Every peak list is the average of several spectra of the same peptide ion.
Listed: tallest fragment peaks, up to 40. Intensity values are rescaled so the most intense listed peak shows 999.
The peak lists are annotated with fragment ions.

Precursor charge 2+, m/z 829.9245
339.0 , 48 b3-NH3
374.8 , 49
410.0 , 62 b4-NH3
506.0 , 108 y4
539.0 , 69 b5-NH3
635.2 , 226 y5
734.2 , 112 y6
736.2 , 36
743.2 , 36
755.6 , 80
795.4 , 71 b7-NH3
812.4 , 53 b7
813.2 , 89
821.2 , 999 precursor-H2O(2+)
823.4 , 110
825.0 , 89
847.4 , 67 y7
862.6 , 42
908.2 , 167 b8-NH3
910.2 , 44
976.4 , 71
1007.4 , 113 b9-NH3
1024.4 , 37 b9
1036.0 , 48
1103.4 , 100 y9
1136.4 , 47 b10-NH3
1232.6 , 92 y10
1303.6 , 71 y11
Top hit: QQVAEQQLVEMEVK (very high, 99%)
Modified residues: none
Molecular formula: C70H119N19O25S
Bonds covered: 7 of 13
Order taken from the database: Q1-V3, M11-K14

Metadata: The specimen is from Danio rerio. The data were collected using CID fragmentation. Expect fragment mass errors of up to 0.5 m/z.